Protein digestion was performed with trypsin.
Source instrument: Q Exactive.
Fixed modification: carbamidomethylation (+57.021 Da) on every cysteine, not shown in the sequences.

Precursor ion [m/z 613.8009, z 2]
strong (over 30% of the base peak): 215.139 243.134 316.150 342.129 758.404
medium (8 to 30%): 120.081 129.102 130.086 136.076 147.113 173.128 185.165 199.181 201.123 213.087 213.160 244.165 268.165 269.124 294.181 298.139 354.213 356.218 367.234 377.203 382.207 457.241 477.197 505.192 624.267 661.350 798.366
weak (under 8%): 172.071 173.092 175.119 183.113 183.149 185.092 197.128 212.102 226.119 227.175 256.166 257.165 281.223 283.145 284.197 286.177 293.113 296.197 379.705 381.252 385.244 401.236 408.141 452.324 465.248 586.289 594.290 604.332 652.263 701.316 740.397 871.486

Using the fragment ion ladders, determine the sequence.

Neutral precursor mass: 1225.587 Da, from m/z 613.8009 at charge 2+.

y series, read from the C-terminus, beginning at water plus a proton (19.018):
y1 147.113: +128.095 = K
y2 294.181: +147.068 = F
y3 457.241: +163.060 = Y
y4 586.289: +129.048 = E
y5 701.316: +115.027 = D
y6 798.366: +97.050 = P
From: last y ion; to: whole peptide (MH+); difference: 428.23 = unidentified residues

b series, N-terminal end first, starting from the mass of a proton (1.007):
b2 201.123: +200.116 = tentatively L/I + S, or T + V, order unknown
b3 316.150: +115.027 = D

Between the cleavages of b 316.150 and y 798.366, by the precursor mass: 113.09 = L/I

From these steps alone: <200.116>DLPDEYFK. Read L as L or I.

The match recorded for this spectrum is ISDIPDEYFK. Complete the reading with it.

200.116 = IS (calculated 200.116)
Total: 1225.587 Da calculated, 1225.587 Da from the precursor.

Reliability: very high, 99%
Peak assignments: 120.08 [immonium F], 129.10 [y1-H2O], 130.09 [y1-NH3], 136.08 [immonium Y], 147.11 [y1], 173.13 [a2], 183.11 [b2-H2O], 201.12 [b2], 294.18 [y2], 298.14 [b3-H2O], 316.15 [b3], 342.13 [internal PDE], 408.14 [internal DEY], 457.24 [y3], 505.19 [internal PDEY], 586.29 [y4], 652.26 [internal PDEYF], 701.32 [y5], 798.37 [y6]
Probable co-eluting peptide: IEILPGGGITEK/2 at m/z 613.85, with 243.13 [b2], 356.22 [b3], 377.20 [y3], 604.33 [y6], 661.35 [y7], 758.40 [y8], 871.49 [y9]